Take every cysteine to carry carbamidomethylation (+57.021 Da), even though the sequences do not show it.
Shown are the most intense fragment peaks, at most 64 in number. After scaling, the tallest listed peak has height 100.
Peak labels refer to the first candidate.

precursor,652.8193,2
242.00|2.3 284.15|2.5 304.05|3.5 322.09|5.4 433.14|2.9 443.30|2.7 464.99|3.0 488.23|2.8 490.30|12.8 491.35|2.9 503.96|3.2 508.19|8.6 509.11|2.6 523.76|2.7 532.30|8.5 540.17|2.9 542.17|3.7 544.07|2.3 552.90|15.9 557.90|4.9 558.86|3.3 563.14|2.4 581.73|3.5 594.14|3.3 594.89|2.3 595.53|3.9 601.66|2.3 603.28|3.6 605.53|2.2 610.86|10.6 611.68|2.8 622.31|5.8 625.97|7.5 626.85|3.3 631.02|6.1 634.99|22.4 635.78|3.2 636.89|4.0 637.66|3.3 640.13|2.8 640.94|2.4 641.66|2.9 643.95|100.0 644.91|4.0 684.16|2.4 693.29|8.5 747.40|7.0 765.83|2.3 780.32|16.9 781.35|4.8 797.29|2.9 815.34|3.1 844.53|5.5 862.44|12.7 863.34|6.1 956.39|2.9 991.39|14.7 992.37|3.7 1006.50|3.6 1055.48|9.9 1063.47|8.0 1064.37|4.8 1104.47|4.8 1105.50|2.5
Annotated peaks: 433.14: y3; 443.30: b4; 490.30: y4; 491.35: y4 M+1; 540.17: b5-H2O; 552.90: y10++; 603.28: y5; 643.95: prec-H2O++; 747.40: y7; 815.34: b8; 862.44: y8; 863.34: y8 M+1; 991.39: y9; 992.37: y9 M+1; 1104.47: y10; 1105.50: y10 M+1
Best match: SLLEDGSLGEER (99%)
PTMs: none; Monoisotopic mass: 1303.6256 Da; Explained intensity: 46%; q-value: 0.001; Organism: Ceratopteris richardii; Neutral mass: 1303.624 Da; Peptide ends: one end was not made by the enzyme; Order taken from the database: S1-L2, G6-S7, E10-R12

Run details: Sample organism: Ceratopteris richardii. The sample: run type: fraction series; material: frond extract; extract: native extract, size exclusion chromatography. The peptides result from digestion with trypsin. Spectra were acquired on Orbitrap Fusion. MS2 resolution: low (0.5 m/z tolerance).